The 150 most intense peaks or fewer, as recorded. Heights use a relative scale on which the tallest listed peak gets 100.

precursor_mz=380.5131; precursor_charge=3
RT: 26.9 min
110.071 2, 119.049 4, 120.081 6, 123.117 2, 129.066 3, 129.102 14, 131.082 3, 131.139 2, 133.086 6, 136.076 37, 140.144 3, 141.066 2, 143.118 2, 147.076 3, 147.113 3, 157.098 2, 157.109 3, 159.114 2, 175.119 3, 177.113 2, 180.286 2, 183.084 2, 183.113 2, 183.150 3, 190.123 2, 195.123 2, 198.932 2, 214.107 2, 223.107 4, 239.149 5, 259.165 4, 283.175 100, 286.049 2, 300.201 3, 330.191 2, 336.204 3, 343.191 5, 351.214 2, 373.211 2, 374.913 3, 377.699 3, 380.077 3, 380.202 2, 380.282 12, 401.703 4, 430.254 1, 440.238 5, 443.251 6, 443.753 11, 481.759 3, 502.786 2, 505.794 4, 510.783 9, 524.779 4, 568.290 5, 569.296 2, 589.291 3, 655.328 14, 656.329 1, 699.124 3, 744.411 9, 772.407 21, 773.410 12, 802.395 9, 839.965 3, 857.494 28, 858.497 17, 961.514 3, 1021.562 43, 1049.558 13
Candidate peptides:
- SSYFSQHQR (confidence 0.99)
Modifications: none
Chemical formula: C49H70N16O16
Theoretical neutral mass: 1138.5156 Da
Share of listed intensity explained: 18%
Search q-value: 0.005
From protein: Zinc finger protein 829 (ZNF829, Q3KNS6)
Organism: Homo sapiens
Annotation: imm. H 110.071 | imm. F 120.081 | imm. Y 136.076 | a2 147.076 | y1-H2O 157.109 | y1 175.119 | y6++ 401.703 | y3 440.238 | y4 568.290 | y4 iso1 569.296 | y5 655.328 | y5 iso1 656.329 | y6 802.395

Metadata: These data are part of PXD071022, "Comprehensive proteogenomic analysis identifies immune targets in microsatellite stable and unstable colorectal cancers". Sample: Homo sapiens. Sample conditions: material: primary tumor tissue (colon); clinical group: gastrointestinal stromal tumor; extract: HLA class I peptides (W6/32 immunoprecipitation). The spectra come from peptides that were not subjected to protease digestion. The spectra were recorded on Orbitrap Ascend.